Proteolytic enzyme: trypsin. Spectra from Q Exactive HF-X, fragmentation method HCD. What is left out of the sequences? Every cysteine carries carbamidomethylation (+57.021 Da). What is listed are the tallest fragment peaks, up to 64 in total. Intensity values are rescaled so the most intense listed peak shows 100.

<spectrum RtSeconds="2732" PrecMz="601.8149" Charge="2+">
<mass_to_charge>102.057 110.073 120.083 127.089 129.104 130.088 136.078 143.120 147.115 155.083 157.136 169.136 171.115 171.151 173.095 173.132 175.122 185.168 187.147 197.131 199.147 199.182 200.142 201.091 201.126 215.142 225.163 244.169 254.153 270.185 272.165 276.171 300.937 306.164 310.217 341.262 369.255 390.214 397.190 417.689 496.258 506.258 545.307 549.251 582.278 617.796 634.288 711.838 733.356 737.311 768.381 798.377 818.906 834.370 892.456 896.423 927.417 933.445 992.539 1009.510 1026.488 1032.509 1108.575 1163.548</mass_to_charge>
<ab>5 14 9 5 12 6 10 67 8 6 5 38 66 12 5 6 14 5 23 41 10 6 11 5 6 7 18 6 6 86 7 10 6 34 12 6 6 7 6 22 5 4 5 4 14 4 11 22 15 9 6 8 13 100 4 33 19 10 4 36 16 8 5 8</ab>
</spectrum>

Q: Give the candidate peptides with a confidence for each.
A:
1) AVVVPGMGADMR (very strong)

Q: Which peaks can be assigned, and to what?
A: y1 (175.122) | y2 (306.164) | y5 (549.251) | y7 (737.311) | y8 (834.370) | y8(2+) (417.689) | y9 (933.445) | y10 (1032.509) | b2 (171.115) | b3 (270.185) | b4 (369.255) | a2 (143.120) | a4 (341.262) | int PG-CO (127.089) | int PG (155.083) | int VP-CO (169.136) | int VV-CO (171.151) | int VP (197.131) | int VV (199.147) | int VPG (254.153)